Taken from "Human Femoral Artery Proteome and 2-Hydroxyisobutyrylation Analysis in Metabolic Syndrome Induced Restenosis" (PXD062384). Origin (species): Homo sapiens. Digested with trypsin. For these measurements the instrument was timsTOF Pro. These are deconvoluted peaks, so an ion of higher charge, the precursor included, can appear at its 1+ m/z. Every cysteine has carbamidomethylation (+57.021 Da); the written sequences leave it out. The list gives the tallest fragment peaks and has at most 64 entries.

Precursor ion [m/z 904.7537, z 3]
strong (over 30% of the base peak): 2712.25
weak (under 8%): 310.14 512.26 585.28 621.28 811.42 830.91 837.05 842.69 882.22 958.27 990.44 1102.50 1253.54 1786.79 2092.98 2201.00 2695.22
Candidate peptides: {"GFGHIWLDSVSCQGHEPAIWQCK": 0.60}
Measured neutral mass: 2711.239 Da
Fragment ions: prec+ at 2712.25, b5+ at 512.26, y18+ at 2201.00, y4+ at 621.28, b7+ at 811.42, y15+ at 1786.79